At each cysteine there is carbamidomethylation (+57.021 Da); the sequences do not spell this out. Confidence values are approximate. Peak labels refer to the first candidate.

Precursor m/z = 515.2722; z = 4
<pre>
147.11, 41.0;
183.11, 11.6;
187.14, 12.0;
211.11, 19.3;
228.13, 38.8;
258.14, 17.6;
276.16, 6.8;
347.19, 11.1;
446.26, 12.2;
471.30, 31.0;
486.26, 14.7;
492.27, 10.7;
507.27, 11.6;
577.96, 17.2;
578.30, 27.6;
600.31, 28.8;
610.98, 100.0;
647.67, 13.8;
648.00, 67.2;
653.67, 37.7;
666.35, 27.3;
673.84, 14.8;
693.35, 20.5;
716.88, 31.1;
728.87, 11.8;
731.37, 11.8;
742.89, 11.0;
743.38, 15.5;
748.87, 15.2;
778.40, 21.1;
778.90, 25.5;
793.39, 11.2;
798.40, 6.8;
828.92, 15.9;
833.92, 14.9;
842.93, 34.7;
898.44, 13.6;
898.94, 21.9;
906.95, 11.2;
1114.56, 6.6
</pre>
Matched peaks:
147.11	y1
211.11	b2-NH3
228.13	b2
258.14	y2-H2O
276.16	y2
347.19	y3
446.26	y4
577.96	y14+++
578.30	y14+++ iso1
610.98	y15+++
653.67	y16+++
798.40	b13-NH3++
Likeliest peptide: VQVEEDRVQRMLEVAEK, 90%
Modifications: none | Theoretical neutral mass: 2057.0575 Da | Error: +1.0 ppm | Matched intensity: 38% | From protein: GDNF-inducible zinc finger protein 1 (GZF1, Q9H116) | Stretches of unproven order: E4-E13

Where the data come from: Derived from Homo sapiens. The sample: strain: U2OS; treatment: hydroxyurea; time: 2 h; extract: His10-SUMO-2 conjugate purification (denaturing). Digestion of the proteins employed trypsin. Dissociation method: HCD.